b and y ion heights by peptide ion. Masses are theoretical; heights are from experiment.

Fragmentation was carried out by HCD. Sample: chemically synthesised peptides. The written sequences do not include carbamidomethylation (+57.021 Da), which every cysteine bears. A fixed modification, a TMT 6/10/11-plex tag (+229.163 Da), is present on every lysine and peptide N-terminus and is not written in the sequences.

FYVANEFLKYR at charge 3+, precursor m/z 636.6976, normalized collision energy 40
175.119 (1000) "y1"
338.182 (70) "y2"
348.224 (20) "y3^2"
377.239 (300) "b1"
478.300 (200) "y5^2"
540.302 (380) "b2"
542.821 (20) "y6^2"
599.843 (130) "y7^2"
635.361 (100) "y8^2"
639.370 (340) "b3"
684.896 (70) "y9^2"
695.440 (50) "y3"
710.407 (210) "b4"
766.427 (110) "y10^2"
785.955 (50) "b9^2"
808.524 (50) "y4"
824.450 (120) "b5"
867.487 (40) "b10^2"
953.493 (90) "b6"
955.593 (50) "y5"
1084.635 (40) "y6"
1100.561 (60) "b7"
1198.678 (30) "y7"
1269.715 (90) "y8"
1368.784 (30) "y9"

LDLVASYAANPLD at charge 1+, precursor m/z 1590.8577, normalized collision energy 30
343.254 (110) "b1"
344.182 (120) "y3"
458.281 (610) "b2"
571.365 (560) "b3"
670.434 (890) "b4"
741.471 (830) "b5"
828.503 (690) "b6"
991.566 (540) "b7"
1062.603 (1000) "b8"
1133.640 (770) "b9"
1247.683 (940) "b10"
1344.736 (50) "b11"
1457.820 (50) "b12"

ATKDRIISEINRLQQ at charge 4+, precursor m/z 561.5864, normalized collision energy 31
147.076 (796) "y1"
344.219 (559) "b5^3"
419.608 (136) "b7^3"
437.774 (949) "b4^2"
448.619 (102) "b8^3"
491.633 (1000) "b9^3"
529.327 (441) "b10^3"
544.320 (220) "y4"
567.342 (491) "b11^3"
614.697 (237) "y13^3"
648.379 (186) "y14^3"
657.070 (136) "b13^3"
685.399 (610) "y11^2"
699.756 (356) "b14^3"
736.945 (153) "b9^2"
771.447 (322) "y6"
900.490 (136) "y7"
987.522 (203) "y8"

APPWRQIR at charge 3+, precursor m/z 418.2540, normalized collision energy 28
175.119 (440) "y1"
288.203 (80) "y2"
301.207 (1000) "b1"
379.725 (30) "y5^2"
398.260 (440) "b2"
416.262 (330) "y3"
419.250 (330) "b5^2"
428.251 (20) "y6^2"
476.777 (490) "y7^2"
483.280 (370) "b6^2"
495.313 (30) "b3"
539.822 (590) "b7^2"
681.392 (60) "b4"

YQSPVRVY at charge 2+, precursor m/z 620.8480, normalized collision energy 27
182.081 (80) "y1"
281.150 (110) "y2"
393.234 (240) "b1"
437.251 (30) "y3"
480.777 (1000) "b6^2"
521.292 (220) "b2"
530.311 (510) "b7^2"
608.324 (540) "b3"
633.372 (180) "y5"
720.404 (180) "y6"
804.445 (250) "b5"
848.462 (350) "y7"

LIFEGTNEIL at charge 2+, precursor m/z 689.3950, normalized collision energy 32
132.102 (20) "y1"
245.186 (90) "y2"
343.254 (50) "b1"
456.338 (150) "b2"
603.407 (210) "b3"
732.449 (310) "b4"
789.471 (240) "b5"
890.518 (340) "b6"
1004.561 (290) "b7"
1133.604 (1000) "b8"

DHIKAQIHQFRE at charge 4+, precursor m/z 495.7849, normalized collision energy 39
148.060 (140) "y1"
241.632 (180) "b2^2"
298.174 (70) "b3^2"
304.162 (40) "y2"
318.204 (520) "b4^3"
341.883 (230) "b5^3"
345.197 (510) "b1"
358.677 (210) "y5^2"
384.569 (240) "b6^3"
415.219 (60) "y6^2"
422.264 (30) "b7^3"
451.230 (270) "y3"
467.950 (20) "b8^3"
476.803 (350) "b4^2"
482.256 (850) "b2"
510.637 (30) "b9^3"
512.321 (500) "b5^2"
545.981 (30) "y11^3"
576.351 (1000) "b6^2"
579.289 (630) "y4"
595.340 (120) "b3"
632.893 (180) "b7^2"
693.396 (90) "y9^2"
701.422 (20) "b8^2"
716.347 (520) "y5"
749.938 (20) "y10^2"
829.432 (130) "y6"
957.490 (30) "y7"
1028.527 (40) "y8"

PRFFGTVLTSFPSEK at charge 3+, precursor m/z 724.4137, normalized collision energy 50
242.166 (150) "b2^2"
253.163 (30) "y2^2"
315.700 (40) "b3^2"
345.205 (40) "y4^2"
376.276 (920) "y1"
389.234 (40) "b4^2"
417.745 (210) "b5^2"
468.269 (410) "b6^2"
483.324 (170) "b2"
505.318 (420) "y2"
517.803 (220) "b7^2"
574.345 (120) "b8^2"
592.350 (1000) "y3"
630.393 (40) "b3"
689.403 (700) "y4"
777.461 (80) "b4"
834.482 (210) "b5"
836.472 (60) "y5"
923.504 (20) "y6"
935.530 (510) "b6"
1034.599 (240) "b7"
1147.682 (40) "b8"

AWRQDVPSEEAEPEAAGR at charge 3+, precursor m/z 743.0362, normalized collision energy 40
175.119 (140) "y1"
232.140 (40) "y2"
300.659 (30) "y6^2"
301.207 (80) "b1"
303.178 (50) "y3"
322.198 (90) "b3^2"
374.215 (240) "y4"
386.227 (40) "b4^2"
443.740 (1000) "b5^2"
487.287 (80) "b2"
493.274 (80) "b6^2"
503.257 (50) "y5"
541.801 (30) "b7^2"
585.317 (50) "b8^2"
600.310 (530) "y6"
643.388 (30) "b3"
649.838 (130) "b9^2"
714.359 (240) "b10^2"
729.353 (130) "y7"
749.878 (120) "b11^2"
800.390 (200) "y8"
814.399 (150) "b12^2"
862.926 (10) "b13^2"
886.473 (210) "b5"
927.447 (20) "b14^2"
929.432 (100) "y9"
963.951 (10) "y17^2"
985.542 (60) "b6"
1026.995 (20) "b17^2"
1058.475 (50) "y10"
1145.507 (100) "y11"
1242.560 (240) "y12"
1298.669 (20) "b9"
1341.628 (100) "y13"
1427.712 (20) "b10"
1456.655 (10) "y14"
1627.791 (10) "b12"

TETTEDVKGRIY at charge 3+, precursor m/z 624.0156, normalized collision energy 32
482.811 (1000) "y6^2"
540.324 (250) "y7^2"
681.879 (125) "b8^2"
906.425 (375) "b6"

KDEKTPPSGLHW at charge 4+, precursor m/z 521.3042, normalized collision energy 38
205.097 (140) "y1"
294.218 (30) "b1^2"
342.156 (220) "y2"
351.731 (130) "b2^2"
396.923 (30) "b4^3"
416.252 (40) "b3^2"
430.606 (150) "b5^3"
462.957 (30) "b6^3"
495.308 (30) "b7^3"
524.318 (150) "b8^3"
543.326 (1000) "b9^3"
581.020 (480) "b10^3"
594.881 (30) "b4^2"
626.707 (10) "b11^3"
645.405 (120) "b5^2"
693.932 (10) "b6^2"
785.974 (40) "b8^2"
814.485 (300) "b9^2"
871.027 (80) "b10^2"
1289.803 (10) "b5"

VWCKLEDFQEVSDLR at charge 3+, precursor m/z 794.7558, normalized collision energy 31
175.119 (90) "y1"
288.203 (1000) "y2"
329.239 (120) "b1"
490.262 (10) "y4"
515.318 (30) "b2"
516.807 (40) "b4^2"
573.349 (50) "b5^2"
589.330 (40) "y5"
637.870 (100) "b6^2"
675.349 (10) "b3"
695.384 (360) "b7^2"
718.373 (20) "y6"
768.918 (50) "b8^2"
832.947 (70) "b9^2"
846.432 (20) "y7"
854.459 (20) "y12^2"
897.468 (160) "b10^2"
934.475 (30) "y13^2"
947.003 (80) "b11^2"
990.519 (30) "b12^2"
993.500 (140) "y8"
1027.514 (110) "y14^2"
1048.032 (680) "b13^2"
1104.574 (40) "b14^2"
1108.527 (40) "y9"
1237.570 (20) "y10"
1350.654 (10) "y11"